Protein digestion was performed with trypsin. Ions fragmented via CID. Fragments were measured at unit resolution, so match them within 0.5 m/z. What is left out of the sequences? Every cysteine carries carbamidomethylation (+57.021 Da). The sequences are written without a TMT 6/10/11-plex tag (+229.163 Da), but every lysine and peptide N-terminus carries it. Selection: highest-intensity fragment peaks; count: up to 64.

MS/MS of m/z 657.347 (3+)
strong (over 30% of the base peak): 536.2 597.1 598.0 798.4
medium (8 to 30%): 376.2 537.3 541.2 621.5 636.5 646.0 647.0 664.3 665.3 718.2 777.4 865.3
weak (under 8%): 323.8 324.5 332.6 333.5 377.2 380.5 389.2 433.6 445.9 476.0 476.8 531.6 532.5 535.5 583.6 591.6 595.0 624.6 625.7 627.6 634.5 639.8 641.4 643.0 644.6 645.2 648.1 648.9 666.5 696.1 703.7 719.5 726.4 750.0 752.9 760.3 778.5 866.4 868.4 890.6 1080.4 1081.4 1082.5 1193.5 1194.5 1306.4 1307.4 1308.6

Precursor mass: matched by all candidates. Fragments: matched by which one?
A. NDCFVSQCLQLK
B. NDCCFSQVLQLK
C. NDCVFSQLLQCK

C fits best.

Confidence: secure
Identified fragments:
376.2  y(1)
536.2  y(2)
664.3  y(3)
332.6  y(3)++
777.4  y(4)
890.6  y(5)
718.2  b(4)
865.3  b(5)
1080.4  b(7)
541.2  b(7)++
1193.5  b(8)
597.1  b(8)++
798.4  b(11)++
760.3  y(4)-NH3
377.2  y(1) M+1
537.3  y(2) M+1
665.3  y(3) M+1
778.5  y(4) M+1
866.4  b(5) M+1